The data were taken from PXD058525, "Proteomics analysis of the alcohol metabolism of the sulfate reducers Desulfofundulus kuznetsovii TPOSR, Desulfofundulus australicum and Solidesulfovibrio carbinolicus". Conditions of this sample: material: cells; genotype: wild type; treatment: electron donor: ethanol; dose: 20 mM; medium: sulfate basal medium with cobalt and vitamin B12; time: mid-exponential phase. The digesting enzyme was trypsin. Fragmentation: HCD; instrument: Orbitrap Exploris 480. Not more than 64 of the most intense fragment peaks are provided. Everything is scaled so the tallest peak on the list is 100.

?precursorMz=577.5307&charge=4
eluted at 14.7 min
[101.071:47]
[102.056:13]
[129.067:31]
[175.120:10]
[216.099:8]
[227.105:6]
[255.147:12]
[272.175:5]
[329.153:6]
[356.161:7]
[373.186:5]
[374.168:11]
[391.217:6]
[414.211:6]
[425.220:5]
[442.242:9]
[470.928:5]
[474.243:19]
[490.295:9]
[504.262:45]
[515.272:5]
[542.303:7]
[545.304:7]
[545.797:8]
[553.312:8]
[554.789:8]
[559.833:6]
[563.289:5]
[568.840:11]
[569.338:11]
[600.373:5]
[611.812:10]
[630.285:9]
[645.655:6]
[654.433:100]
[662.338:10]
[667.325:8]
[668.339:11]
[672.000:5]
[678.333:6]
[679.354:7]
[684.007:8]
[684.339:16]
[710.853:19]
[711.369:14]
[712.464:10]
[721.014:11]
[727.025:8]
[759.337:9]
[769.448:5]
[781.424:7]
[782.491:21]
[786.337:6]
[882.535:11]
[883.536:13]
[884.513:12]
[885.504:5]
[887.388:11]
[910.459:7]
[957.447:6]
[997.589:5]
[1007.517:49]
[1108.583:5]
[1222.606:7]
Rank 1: GAEDGRAETPTNTPELDKYSR
Probability: 0.99
Mods: none | Mass error: +7.0 ppm | Explained intensity: 51% | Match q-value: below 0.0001 | Neutral mass: 2306.094 Da
Ions assigned:
  101.07 a2+
  102.06 immonium E
  129.07 b2+
  175.12 y1+
  216.10 internal-TN
  227.11 internal-PE
  329.15 b7++
  391.22 y6++
  414.21 internal-GRAE
  425.22 y3+
  474.24 y12+++
  504.26 y8++
  553.31 y4+
  554.79 y9++
  611.81 y10++
  645.66 y17+++
  662.34 y11++
  668.34 y5+
  684.01 y18+++
  684.34 y18+++ 13C
  710.85 y12++
  727.03 y19+++
  781.42 y6+
  786.34 b8+
  887.39 b9+
  910.46 y7+
  1007.52 y8+
  1108.58 y9+
  1222.61 y10+
Likely interfering peptide: ASNTQPALVVR [z=2] - b4+ 374.17, y6+ 654.43, y7+ 782.49, y8+ 883.54, y9+ 997.59